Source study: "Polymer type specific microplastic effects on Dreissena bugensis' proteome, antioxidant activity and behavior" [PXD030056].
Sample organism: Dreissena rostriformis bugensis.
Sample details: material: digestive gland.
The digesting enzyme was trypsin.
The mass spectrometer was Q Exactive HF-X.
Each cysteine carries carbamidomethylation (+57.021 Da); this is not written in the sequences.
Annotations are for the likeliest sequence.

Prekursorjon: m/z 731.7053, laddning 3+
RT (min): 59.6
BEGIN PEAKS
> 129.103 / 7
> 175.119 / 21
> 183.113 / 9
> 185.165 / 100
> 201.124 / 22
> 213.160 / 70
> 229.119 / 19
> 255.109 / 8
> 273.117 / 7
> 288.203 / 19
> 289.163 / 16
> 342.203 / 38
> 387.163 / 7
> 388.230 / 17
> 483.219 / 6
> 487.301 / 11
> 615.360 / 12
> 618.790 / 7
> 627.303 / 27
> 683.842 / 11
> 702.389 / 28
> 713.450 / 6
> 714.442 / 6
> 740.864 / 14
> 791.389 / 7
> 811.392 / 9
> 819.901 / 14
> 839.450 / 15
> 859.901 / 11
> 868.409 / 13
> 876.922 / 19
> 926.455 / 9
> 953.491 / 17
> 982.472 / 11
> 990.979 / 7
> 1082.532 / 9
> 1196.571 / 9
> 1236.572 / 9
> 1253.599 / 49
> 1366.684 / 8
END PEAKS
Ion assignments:
175.119,y_1 +R
289.163,y_2 +N
388.230,y_3 +V
487.301,y_4 +V
615.360,y_5 +Q
702.389,y_6 +S
839.450,y_7 +H
953.491,y_8 +N
1082.532,y_9 +E
1196.571,y_10 +N
1253.599,y_11 +G
627.303,y_11^2
1366.684,y_12 +I
683.842,y_12^2
740.864,y_13^2 +N
791.389,y_14^2 +T
819.901,y_15^2 +G
876.922,y_16^2 +N
926.455,y_17^2 +V
990.979,y_18^2 +E
213.160,b_2 +IV
342.203,b_3 +E
1236.572,y_11-NH3
618.790,y_11-NH3^2
811.392,y_15-NH3^2
868.409,y_16-NH3^2
982.472,y_18-NH3^2
185.165,a_2
201.124,int(VE-CO)
229.119,int(VE)
255.109,int(NGT-H2O)
273.117,int(NGT)
387.163,int(NGTN)
Candidate sequences:
1. IVEVNGTNIGNENHSQVVNR	0.99
Modified residues: none; Theoretical neutral mass: 2192.0934 Da; Precursor error: +0.3 ppm; Intensity explained: 91%; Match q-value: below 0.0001; Precursor neutral mass: 2192.094 Da